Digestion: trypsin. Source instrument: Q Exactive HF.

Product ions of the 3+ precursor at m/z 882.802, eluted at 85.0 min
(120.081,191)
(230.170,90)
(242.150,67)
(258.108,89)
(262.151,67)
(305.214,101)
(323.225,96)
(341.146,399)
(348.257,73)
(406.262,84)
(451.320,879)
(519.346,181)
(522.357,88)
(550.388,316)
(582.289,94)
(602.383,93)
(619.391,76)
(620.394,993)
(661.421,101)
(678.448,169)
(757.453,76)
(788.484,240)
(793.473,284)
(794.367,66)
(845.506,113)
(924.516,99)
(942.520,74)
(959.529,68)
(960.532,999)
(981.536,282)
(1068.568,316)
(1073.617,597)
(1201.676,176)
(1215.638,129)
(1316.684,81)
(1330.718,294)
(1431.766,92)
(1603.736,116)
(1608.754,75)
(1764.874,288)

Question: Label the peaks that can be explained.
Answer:
ion	m/z
y1	451.320
y2	550.388
y3	678.448
y4	793.473
y5	924.516
y6	981.536
y7	1068.568
y8	1215.638
y9	1316.684
b1	406.262
b2	519.346
b3	620.394
b5	788.484
b6	845.506
b7	960.532
b8	1073.617
b9	1201.676
b10	1330.718
b11	1431.766
y3-NH3	661.421
b3-H2O	602.383
b7-H2O	942.520
LQ internal	242.150
QE internal	258.108
PAGD internal	341.146
PAGDLQ internal	582.289
F immonium	120.081
tag ion	305.214

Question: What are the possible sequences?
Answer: (tmtpro)-TLTPAGDLQETFSGMDQVK(tmtpro) (prob. 99%)

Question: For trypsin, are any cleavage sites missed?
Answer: It has none.

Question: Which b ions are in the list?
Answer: b1, b2, b3, b5, b6, b7, b8, b9, b10 and b11.

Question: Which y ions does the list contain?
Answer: y1, y2, y3, y4, y5, y6, y7, y8 and y9.

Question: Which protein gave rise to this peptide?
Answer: Presequence protease, mitochondrial (Pitrm1, A0A0G2K6D5), residues 728 to 746.